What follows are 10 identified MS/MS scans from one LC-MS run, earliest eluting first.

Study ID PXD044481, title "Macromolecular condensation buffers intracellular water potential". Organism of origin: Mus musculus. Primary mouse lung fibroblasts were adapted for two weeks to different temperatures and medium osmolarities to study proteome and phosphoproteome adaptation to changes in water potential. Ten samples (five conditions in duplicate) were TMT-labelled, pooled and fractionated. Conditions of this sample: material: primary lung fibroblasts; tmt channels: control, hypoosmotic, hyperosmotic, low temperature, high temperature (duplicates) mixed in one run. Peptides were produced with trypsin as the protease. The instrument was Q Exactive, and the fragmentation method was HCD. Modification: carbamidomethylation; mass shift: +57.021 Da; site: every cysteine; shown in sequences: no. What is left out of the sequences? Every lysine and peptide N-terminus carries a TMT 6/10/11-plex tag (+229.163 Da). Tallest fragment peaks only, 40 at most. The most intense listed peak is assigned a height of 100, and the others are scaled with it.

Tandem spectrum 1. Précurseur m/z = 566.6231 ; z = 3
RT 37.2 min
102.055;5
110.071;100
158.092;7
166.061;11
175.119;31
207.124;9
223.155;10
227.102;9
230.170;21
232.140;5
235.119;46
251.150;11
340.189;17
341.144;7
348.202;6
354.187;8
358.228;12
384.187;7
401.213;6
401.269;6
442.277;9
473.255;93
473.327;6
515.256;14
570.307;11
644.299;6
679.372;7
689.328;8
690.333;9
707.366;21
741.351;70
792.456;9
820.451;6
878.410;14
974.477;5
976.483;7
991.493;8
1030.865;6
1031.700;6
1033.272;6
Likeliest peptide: QDPHLHPENPER - very strong, 99%
Fragment annotation: 110.071 [Imm-H]; 473.255 [b2]; 741.351 [y6]; 235.119 [internal-PH]; 175.119 [y1]; 707.366 [b4]; 230.170 [intact tag]; 878.410 [y7]; 515.256 [y4]; 358.228 [b1]; 251.150 [internal-HL]; 570.307 [b3]; 223.155 [internal-HL-CO]; 792.456 [a5]; 690.333 [b4-NH3]; 207.124 [internal-PH-CO]; 227.102 [internal-PE]; 354.187 [b4++]; 991.493 [y8]; 341.144 [internal-PEN]; 158.092 [y1-NH3]; 384.187 [y3-NH3]; 679.372 [a4]; 401.213 [y3]; 820.451 [b5]; 644.299 [y5]; 348.202 [internal-PHL]; 102.055 [Imm-E]

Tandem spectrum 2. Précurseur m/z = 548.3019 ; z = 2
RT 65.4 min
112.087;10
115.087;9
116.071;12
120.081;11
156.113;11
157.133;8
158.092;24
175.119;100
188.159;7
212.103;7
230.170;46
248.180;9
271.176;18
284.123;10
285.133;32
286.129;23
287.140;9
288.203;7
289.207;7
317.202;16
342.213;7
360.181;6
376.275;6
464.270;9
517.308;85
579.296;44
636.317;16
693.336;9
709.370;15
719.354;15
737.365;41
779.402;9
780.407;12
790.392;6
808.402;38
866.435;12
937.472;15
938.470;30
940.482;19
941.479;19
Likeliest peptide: SFDGTALR - very strong, 99%
Fragment annotation: 175.119 [y1]; 517.308 [y5]; 230.170 [intact tag]; 579.296 [b3]; 737.365 [b5]; 808.402 [b6]; 158.092 [y1-NH3]; 271.176 [y2-NH3]; 317.202 [b1]; 636.317 [b4]; 719.354 [b5-H2O]; 709.370 [a5]; 780.407 [a6]; 120.081 [Imm-F]; 112.087 [Imm-R-NH3]; 779.402 [y7]; 464.270 [b2]; 289.207 [a1]; 342.213 [y3-NH3]; 288.203 [y2]; 790.392 [b6-H2O]

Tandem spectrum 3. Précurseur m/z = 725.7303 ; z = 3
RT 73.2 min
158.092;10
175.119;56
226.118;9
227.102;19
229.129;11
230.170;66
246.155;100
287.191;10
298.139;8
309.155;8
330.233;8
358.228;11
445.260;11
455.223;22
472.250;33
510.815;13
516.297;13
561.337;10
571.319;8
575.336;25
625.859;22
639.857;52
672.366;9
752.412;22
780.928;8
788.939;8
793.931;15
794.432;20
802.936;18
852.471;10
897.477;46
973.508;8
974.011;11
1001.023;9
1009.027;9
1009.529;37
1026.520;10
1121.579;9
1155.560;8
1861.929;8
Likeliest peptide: GASAFKEEPQTVPEAR - very strong, 99%
Fragment annotation: 246.155 [y2]; 230.170 [intact tag]; 175.119 [y1]; 639.857 [b8++]; 897.477 [y8]; 472.250 [y4]; 575.336 [b7++]; 752.412 [b10++]; 455.223 [y4-NH3]; 794.432 [b11-H2O++ iso1]; 227.102 [internal-EP]; 802.936 [b11++]; 793.931 [b11-H2O++]; 510.815 [b6++]; 516.297 [b4]; 445.260 [b3]; 229.129 [y2-NH3]; 358.228 [b2]; 852.471 [b12++]; 158.092 [y1-NH3]; 1026.520 [y9]; 287.191 [b1]; 672.366 [y6]; 226.118 [internal-PQ]; 571.319 [y5]; 298.139 [internal-PEA]; 330.233 [a2]; 1155.560 [y10]

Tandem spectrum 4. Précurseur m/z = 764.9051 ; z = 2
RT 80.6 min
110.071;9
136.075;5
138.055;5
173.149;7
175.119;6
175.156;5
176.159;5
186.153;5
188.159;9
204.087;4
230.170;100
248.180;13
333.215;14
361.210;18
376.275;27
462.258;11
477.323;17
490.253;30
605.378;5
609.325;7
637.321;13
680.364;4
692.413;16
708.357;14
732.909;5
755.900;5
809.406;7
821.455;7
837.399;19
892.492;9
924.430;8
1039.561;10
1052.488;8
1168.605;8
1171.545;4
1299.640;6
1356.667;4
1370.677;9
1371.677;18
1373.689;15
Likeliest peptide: MEFAESQTK - very strong, 99%
Fragment annotation: 230.170 [intact tag]; 490.253 [b2]; 376.275 [y1]; 837.399 [b5]; 361.210 [b1]; 477.323 [y2]; 692.413 [y4]; 333.215 [a1]; 708.357 [b4]; 637.321 [b3]; 462.258 [a2]; 1039.561 [y7]; 892.492 [y6]; 924.430 [b6]; 1168.605 [y8]; 1052.488 [b7]; 609.325 [a3]; 821.455 [y5]; 809.406 [a5]; 755.900 [precursor-H2O++]; 605.378 [y3]; 680.364 [a4]

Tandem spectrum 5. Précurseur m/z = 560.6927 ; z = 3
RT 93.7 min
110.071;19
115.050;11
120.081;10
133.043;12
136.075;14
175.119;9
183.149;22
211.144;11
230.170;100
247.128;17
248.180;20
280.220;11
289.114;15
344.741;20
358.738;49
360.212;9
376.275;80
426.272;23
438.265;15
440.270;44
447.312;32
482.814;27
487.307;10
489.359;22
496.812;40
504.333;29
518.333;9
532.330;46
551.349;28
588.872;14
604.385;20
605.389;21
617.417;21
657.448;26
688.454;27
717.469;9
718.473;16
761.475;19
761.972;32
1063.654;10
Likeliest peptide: KEYLALQK - very strong, 99%
Fragment annotation: 230.170 [intact tag]; 376.275 [y1]; 358.738 [b2++]; 532.330 [b5++]; 440.270 [b3++]; 496.812 [b4++]; 504.333 [y2]; 688.454 [y4]; 426.272 [internal-LALQ]; 617.417 [y3]; 136.075 [Imm-Y]; 588.872 [b6++]; 1063.654 [b5]; 487.307 [y2-NH3]

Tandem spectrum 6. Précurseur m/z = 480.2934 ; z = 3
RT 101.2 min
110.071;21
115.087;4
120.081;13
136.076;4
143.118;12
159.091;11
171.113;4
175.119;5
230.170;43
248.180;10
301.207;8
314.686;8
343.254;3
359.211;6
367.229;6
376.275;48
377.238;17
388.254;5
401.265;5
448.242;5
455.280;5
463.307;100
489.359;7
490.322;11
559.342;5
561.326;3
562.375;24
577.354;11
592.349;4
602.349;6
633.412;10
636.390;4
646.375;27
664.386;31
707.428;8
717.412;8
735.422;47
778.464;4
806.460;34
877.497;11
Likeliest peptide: FLSSAAAVSK - very strong, 99%
Fragment annotation: 463.307 [y2]; 376.275 [y1]; 735.422 [b5]; 230.170 [intact tag]; 806.460 [b6]; 664.386 [b4]; 646.375 [b4-H2O]; 562.375 [y3]; 377.238 [b1]; 120.081 [Imm-F]; 143.118 [internal-AV-CO]; 577.354 [b3]; 490.322 [b2]; 877.497 [b7]; 633.412 [y4]; 717.412 [b5-H2O]; 707.428 [a5]; 559.342 [b3-H2O]; 636.390 [a4]; 778.464 [a6]; 171.113 [internal-AV]

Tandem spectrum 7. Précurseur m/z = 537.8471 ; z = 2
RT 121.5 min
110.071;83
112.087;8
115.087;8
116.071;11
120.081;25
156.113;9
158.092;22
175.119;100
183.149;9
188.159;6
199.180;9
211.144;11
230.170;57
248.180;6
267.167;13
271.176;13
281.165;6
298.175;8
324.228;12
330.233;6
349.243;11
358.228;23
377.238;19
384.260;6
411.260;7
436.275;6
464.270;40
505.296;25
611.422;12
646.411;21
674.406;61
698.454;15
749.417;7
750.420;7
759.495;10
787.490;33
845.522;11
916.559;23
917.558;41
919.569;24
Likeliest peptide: FSPILIR - very strong, 99%
Fragment annotation: 175.119 [y1]; 674.406 [b4]; 230.170 [intact tag]; 464.270 [b2]; 787.490 [b5]; 120.081 [Imm-F]; 158.092 [y1-NH3]; 646.411 [a4]; 377.238 [b1]; 698.454 [y6]; 271.176 [y2-NH3]; 611.422 [y5]; 324.228 [internal-PIL]; 211.144 [internal-PI]; 349.243 [a1]; 759.495 [a5]; 183.149 [internal-PI-CO]; 112.087 [Imm-R-NH3]; 298.175 [internal-SPI]; 411.260 [internal-SPIL]; 384.260 [y3-NH3]; 436.275 [a2]

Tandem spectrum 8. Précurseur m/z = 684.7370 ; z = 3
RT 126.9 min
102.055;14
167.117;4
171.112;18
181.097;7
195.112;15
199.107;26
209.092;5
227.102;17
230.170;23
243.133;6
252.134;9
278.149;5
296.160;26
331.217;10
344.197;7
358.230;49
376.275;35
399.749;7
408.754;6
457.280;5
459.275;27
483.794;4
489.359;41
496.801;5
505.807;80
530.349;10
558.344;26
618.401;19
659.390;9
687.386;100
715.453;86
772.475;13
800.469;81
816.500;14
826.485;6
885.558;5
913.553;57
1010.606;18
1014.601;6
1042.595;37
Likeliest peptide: TQVELLEPPTPELK - very strong, 99%
Fragment annotation: 687.386 [b4]; 715.453 [y4]; 800.469 [b5]; 505.807 [y7++]; 913.553 [b6]; 358.230 [y4++]; 489.359 [y2]; 1042.595 [b7]; 376.275 [y1]; 459.275 [b2]; 199.107 [internal-PT]; 296.160 [internal-PPT]; 558.344 [b3]; 230.170 [intact tag]; 618.401 [y3]; 171.112 [internal-PT-CO]; 1010.606 [y7]; 227.102 [internal-EP]; 195.112 [internal-PP]; 816.500 [y5]; 102.055 [Imm-E]; 772.475 [a5]; 530.349 [a3]; 331.217 [b1]; 659.390 [a4]; 181.097 [internal-PT-H2O]; 399.749 [y5-H2O++]; 243.133 [internal-EL]; 408.754 [y5++]; 1014.601 [a7]; 885.558 [a6]; 457.280 [y6++]; 278.149 [internal-PPT-H2O]; 209.092 [internal-EP-H2O]; 496.801 [y7-H2O++]; 167.117 [internal-PP-CO]

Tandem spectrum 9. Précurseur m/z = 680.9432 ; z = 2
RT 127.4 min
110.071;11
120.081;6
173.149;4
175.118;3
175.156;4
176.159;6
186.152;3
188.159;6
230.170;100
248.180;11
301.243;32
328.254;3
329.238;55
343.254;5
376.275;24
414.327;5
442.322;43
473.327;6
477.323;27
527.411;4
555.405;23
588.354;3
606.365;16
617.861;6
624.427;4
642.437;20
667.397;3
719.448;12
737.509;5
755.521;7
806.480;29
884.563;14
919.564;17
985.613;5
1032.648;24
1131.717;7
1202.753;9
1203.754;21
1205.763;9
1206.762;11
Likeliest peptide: VLLSLETK - very strong, 99%
Fragment annotation: 230.170 [intact tag]; 329.238 [b1]; 442.322 [b2]; 301.243 [a1]; 806.480 [y5]; 477.323 [y2]; 376.275 [y1]; 1032.648 [y7]; 555.405 [b3]; 642.437 [b4]; 919.564 [y6]; 606.365 [y3]; 884.563 [b6]; 719.448 [y4]; 755.521 [b5]; 414.327 [a2]; 985.613 [b7]; 737.509 [b5-H2O]; 624.427 [b4-H2O]; 527.411 [a3]; 588.354 [y3-H2O]

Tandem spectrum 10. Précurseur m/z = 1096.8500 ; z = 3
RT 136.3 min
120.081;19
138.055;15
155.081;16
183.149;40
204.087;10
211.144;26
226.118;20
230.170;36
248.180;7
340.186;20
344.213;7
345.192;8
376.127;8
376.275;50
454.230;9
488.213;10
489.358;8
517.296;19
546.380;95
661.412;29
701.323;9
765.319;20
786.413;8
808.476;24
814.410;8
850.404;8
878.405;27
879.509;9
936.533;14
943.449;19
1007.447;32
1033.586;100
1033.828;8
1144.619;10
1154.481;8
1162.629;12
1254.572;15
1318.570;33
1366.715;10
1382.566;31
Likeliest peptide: NM[Oxidation]NCIEM[Oxidation]GGNPLENSGFEPGAFDGLK - very strong, 99%
Fragment annotation: 1033.586 [y8]; 546.380 [y3]; 376.275 [y1]; 183.149 [internal-PL-CO]; 230.170 [intact tag]; 1318.570 [b10-CH4SO]; 1007.447 [b6]; 1382.566 [b10]; 661.412 [y4]; 878.405 [b5]; 211.144 [internal-PL]; 808.476 [y5]; 765.319 [b4]; 226.118 [internal-PGA]; 340.186 [internal-PLE]; 120.081 [Imm-F]; 517.296 [y8++]; 943.449 [b6-CH4SO]; 155.081 [internal-PG]; 936.533 [y7]; 1162.629 [y9]; 1366.715 [y11]; 488.213 [internal-PGAFD]; 1144.619 [y9-H2O]; 454.230 [internal-NPLE]; 879.509 [y6]; 701.323 [b4-CH4SO]; 850.404 [a5]; 489.358 [y2]; 814.410 [b5-CH4SO]; 1154.481 [b7]; 376.127 [internal-M[Oxidation]GGN]; 344.213 [b1]